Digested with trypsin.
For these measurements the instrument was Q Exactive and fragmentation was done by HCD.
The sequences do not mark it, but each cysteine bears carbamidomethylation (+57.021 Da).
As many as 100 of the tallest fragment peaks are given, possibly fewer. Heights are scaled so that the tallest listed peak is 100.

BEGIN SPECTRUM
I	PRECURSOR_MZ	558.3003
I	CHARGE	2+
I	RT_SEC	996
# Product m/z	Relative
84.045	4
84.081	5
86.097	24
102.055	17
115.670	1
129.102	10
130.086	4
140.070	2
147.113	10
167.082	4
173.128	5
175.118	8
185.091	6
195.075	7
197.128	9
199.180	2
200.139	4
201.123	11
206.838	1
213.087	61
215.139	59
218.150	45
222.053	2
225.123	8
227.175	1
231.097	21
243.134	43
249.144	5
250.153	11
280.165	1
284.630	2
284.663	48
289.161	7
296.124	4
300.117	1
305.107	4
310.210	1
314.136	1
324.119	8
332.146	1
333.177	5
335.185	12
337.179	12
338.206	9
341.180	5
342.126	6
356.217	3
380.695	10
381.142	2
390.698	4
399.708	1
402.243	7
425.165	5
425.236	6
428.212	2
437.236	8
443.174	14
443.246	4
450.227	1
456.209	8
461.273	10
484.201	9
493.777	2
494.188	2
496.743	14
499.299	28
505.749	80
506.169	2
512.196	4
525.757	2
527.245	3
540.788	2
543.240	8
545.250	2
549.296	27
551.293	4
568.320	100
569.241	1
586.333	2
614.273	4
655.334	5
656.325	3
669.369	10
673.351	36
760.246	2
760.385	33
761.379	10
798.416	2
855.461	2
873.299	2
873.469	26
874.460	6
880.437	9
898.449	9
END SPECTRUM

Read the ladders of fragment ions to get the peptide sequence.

A neutral mass of 1114.586 Da follows from the precursor at m/z 558.3003 with charge 2+.

We read the y series from the C-terminus, starting from water plus a proton (19.018):
y1 147.113: +128.095 = K
y2 218.150: +71.037 = A
y3 333.177: +115.027 = D
y4 461.273: +128.096 = K
y6 673.351: +212.078 = a gap, perhaps D + P
y7 760.385: +87.034 = S
y8 873.469: +113.084 = L/I
Mass difference, last y ion to MH+: 242.12 = a gap, perhaps E + L/I, or K + N

b-ion series, N-terminus onward, starting at 1.007 (a proton):
b2 243.134: +242.127 = a gap, perhaps E + L/I, or K + N
b3 356.217: +113.083 = L/I
b4 443.246: +87.029 = S
b6 655.334: +212.088 = a gap, perhaps D + P
b8 898.449: +243.115 = a gap, perhaps D + K, or G + W, or R + S
From the final b ion to the full peptide (MH+, water subtracted): 199.13 = a gap, perhaps A + K

These steps get as far as {242.127}LS{212.088}KDAK, leaving the gaps open. Mass does not tell L from I, so L stands for either.

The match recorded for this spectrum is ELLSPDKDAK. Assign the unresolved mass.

- EL: calculated 242.127, observed 242.127
- PD: calculated 212.080, observed 212.088
The whole peptide comes to 1114.587 Da, against 1114.586 measured.

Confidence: 0.99
Assigned peaks: 147.113 = y1, 218.150 = y2, 333.177 = y3, 461.273 = y4, 673.351 = y6, 337.179 = y6++, 760.385 = y7, 380.695 = y7++, 873.469 = y8, 437.236 = y8++, 493.777 = y9++, 243.134 = b2, 356.217 = b3, 443.246 = b4, 655.334 = b6, 898.449 = b8, 129.102 = y1-H2O, 130.086 = y1-NH3, 200.139 = y2-H2O, 201.123 = y2-NH3, 656.325 = y6-NH3, 855.461 = y8-H2O, 225.123 = b2-H2O, 338.206 = b3-H2O, 425.236 = b4-H2O, 880.437 = b8-H2O, 102.055 = a1, 215.139 = a2, 549.296 = precursor-H2O++, 167.082 = SP-H2O internal, 185.091 = SP internal, 199.180 = LL-CO internal, 213.087 = PD internal, 227.175 = LL internal, 300.117 = SPD internal, 341.180 = PDK internal, 428.212 = SPDK internal, 456.209 = PDKD internal, 527.245 = PDKDA internal, 84.045 = imm E-H2O, 84.081 = imm K-NH3, 86.097 = imm L/I